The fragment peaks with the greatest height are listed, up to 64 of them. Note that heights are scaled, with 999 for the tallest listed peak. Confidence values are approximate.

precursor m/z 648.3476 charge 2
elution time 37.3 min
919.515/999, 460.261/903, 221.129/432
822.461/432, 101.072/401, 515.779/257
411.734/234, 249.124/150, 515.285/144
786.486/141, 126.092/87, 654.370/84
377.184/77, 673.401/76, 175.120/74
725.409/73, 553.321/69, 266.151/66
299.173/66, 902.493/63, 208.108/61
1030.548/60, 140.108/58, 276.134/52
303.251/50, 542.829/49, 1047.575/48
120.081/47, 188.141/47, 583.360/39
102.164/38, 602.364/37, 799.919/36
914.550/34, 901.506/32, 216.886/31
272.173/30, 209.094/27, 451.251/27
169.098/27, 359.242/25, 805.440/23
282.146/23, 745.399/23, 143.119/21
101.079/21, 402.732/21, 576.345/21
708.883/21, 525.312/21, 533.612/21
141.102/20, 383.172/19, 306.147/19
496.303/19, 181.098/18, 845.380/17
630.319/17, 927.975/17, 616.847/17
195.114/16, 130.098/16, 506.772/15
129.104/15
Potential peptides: {"TFQPPATGHK[+56.0262]R": "90%"}
Mods: propionylation on K10; Share of listed intensity explained: 80%; Bond coverage: 9 of 10; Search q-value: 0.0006; Observed mass: 1294.681 Da
Interpreted peaks:
  919.515 y8
  460.261 y8²⁺
  221.129 a2
  822.461 y7
  101.072 Imm-Q
  515.779 y9-NH3²⁺
  411.734 y7²⁺
  249.124 b2
  515.285 y9-H2O²⁺
  654.370 y5
  377.184 b3
  175.120 y1
  725.409 y6
  553.321 y4
  266.151 internal PPA
  902.493 y8-NH3
  1030.548 y9-NH3
  276.134 internal FQ
  1047.575 y9
  120.081 Imm-F
  901.506 y8-H2O
  451.251 y8-H2O²⁺
  169.098 internal PA
  359.242 y2
  805.440 y7-NH3
  402.732 y7-H2O²⁺
  141.102 internal PA-CO
  496.303 y3
  195.114 internal PP

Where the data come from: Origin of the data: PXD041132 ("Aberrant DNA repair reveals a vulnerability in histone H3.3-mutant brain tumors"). The sample was taken from Homo sapiens. Conditions of this sample: strain: U2OS; material: cells (histone gel bands from total extract). The digesting enzyme was trypsin. Fragment spectra were generated by HCD and measured on Q Exactive HF.